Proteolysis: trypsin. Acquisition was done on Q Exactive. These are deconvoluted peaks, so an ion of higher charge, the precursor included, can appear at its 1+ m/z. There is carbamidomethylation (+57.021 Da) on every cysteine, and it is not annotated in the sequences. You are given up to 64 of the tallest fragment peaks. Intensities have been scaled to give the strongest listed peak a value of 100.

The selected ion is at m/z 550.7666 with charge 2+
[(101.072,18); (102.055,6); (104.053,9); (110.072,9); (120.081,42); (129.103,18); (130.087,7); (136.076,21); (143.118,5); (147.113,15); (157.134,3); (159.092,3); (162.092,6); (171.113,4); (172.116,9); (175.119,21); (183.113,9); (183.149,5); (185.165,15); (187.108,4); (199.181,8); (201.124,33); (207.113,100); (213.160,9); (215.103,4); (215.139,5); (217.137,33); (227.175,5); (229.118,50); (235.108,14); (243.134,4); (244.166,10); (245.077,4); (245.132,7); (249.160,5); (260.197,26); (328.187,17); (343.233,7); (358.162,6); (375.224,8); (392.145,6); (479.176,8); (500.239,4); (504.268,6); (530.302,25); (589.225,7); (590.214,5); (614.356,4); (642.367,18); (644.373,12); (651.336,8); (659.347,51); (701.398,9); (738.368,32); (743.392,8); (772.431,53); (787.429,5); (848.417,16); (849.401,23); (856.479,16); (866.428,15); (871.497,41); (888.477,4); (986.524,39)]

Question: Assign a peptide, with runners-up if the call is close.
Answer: SFQSFEDIK
Posterior probability: 0.99

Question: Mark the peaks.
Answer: 147.113 -> y1, 260.197 -> y2, 375.224 -> y3, 504.268 -> y4, 651.336 -> y5, 738.368 -> y6, 866.428 -> y7, 235.108 -> b2, 129.103 -> y1-H2O, 130.087 -> y1-NH3, 848.417 -> y7-H2O, 849.401 -> y7-NH3, 207.113 -> a2, 358.162 -> int. EDI, 392.145 -> int. FED, 479.176 -> int. SFED, 101.072 -> imm Q, 102.055 -> imm E, 120.081 -> imm F

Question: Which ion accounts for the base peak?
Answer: The signal at m/z 207.113 is annotated a2: the first 2 residues (SF), charge 1+, minus CO.

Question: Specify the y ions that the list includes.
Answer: y1, y2, y3, y4, y5, y6 and y7.

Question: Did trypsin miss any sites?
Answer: Missed sites: 0.